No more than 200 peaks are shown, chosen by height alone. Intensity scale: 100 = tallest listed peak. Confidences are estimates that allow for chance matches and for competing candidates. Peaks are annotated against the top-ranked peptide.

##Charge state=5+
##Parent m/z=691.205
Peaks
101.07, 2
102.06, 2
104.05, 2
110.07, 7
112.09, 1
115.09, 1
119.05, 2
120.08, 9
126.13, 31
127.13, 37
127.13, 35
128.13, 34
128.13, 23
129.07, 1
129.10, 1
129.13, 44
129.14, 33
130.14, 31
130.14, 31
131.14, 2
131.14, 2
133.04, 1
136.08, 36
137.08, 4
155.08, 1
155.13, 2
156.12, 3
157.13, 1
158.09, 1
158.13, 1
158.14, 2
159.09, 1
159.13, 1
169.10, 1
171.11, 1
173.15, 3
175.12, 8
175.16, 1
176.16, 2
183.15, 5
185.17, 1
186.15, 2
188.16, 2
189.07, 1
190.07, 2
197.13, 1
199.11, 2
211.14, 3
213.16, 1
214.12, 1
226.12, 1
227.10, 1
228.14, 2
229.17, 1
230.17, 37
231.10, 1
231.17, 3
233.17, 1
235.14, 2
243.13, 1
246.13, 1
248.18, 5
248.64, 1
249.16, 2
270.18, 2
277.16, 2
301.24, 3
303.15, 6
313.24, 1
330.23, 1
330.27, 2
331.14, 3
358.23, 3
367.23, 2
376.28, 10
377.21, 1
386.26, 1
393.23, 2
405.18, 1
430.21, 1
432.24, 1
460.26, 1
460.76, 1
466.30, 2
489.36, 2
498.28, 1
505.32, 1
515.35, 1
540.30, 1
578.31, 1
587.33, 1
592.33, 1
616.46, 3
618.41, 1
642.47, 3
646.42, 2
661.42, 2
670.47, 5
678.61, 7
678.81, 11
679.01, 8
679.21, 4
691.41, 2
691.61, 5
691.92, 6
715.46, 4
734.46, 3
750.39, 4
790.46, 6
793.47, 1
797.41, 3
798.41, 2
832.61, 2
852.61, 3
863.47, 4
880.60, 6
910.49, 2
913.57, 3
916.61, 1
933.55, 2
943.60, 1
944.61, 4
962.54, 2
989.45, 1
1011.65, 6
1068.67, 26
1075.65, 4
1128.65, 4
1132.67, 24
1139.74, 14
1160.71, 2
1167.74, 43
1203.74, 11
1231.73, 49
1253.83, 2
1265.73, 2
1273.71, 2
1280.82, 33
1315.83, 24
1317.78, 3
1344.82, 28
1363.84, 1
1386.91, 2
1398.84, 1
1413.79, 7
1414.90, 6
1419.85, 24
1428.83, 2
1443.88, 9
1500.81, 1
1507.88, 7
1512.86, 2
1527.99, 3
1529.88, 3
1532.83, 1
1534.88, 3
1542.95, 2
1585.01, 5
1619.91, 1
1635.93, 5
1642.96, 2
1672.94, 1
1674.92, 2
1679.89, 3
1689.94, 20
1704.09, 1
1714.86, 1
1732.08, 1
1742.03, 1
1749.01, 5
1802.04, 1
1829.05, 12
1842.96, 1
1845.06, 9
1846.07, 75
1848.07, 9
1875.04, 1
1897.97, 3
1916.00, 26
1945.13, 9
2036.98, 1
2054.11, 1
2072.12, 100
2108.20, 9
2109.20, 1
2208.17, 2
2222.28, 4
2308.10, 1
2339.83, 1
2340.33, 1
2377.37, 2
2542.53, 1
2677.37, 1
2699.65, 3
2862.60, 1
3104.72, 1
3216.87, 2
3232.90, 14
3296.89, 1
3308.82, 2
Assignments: 1846.07 (y11), 1231.73 (b7), 129.13 (reporter), 1167.74 (b7-CH4SO), 230.17 (whole tag), 127.13 (reporter), 136.08 (Imm-Y), 127.13 (reporter), 128.13 (reporter), 1280.82 (b8-CH4SO), 129.14 (reporter), 130.14 (reporter), 130.14 (reporter), 126.13 (reporter), 1344.82 (b8), 1068.67 (b6-CH4SO), 1132.67 (b6), 1419.85 (y7), 128.13 (reporter), 1829.05 (y11-NH3), 1203.74 (a7), 1443.88 (b9-CH4SO), 1945.13 (y12), 2108.20 (y13), 175.12 (y1), 1507.88 (b9), 1011.65 (b5-CH4SO), 880.60 (b4-CH4SO), 1635.93 (y9), 670.47 (b2-CH4SO), 1749.01 (y10), 944.61 (b4), 1075.65 (b5), 137.08 (Imm-Y iso1), 231.17 (whole tag iso1), 1534.88 (y8), 734.46 (b2), 1542.95 (b10-CH4SO), 102.06 (Imm-E), 131.14 (reporter), 101.07 (Imm-Q), 933.55 (y5), 2377.37 (y16), 270.18 (int(GVI)), 104.05 (Imm-M), 131.14 (reporter), 112.09 (Imm-R-NH3), 916.61 (a4), 2109.20 (y13 iso1), 159.09 (Imm-W), 158.09 (y1-NH3), 377.21 (b1), 498.28 (int(PLMGV))
Peptide: [+229.1629]-M[+15.9949]K[+229.1629]PLMGVIYVPLTDK[+229.1629]EK[+229.1629]QWSR
Match probability: 99%
Other contenders: -
Mods: a TMT 6/10/11-plex tag on the N-terminus, oxidation on M1, a TMT 6/10/11-plex tag on K2, a TMT 6/10/11-plex tag on K15 and a TMT 6/10/11-plex tag on K17 | Chemical formula: C147[13C]16H267N33[15N]4O39S2 | Theoretical neutral mass: 3450.9907 Da | Explained intensity: 60% | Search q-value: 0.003 | Taxon: Homo sapiens | Precursor neutral mass: 3450.989 Da | Stretches of unproven order: P3-L4, K15-E16, K17-S20

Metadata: organism=Homo sapiens. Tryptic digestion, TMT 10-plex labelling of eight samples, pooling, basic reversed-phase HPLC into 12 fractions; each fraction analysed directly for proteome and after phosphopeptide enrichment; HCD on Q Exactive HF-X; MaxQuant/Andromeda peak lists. Recorded for this sample: strain: iPSC line with NKX2-1 GFP and SFTPC tdTomato reporters; material: iPSC-derived alveolar epithelial type 2 cells; genotype: doxycycline-inducible KRAS G12D in AAVS1; extract: whole proteome; tmt mix: doxycycline vs vehicle. The proteins had been digested by trypsin. Data acquired on Q Exactive HF-X. These are deconvoluted peaks, so an ion of higher charge, the precursor included, can appear at its 1+ m/z.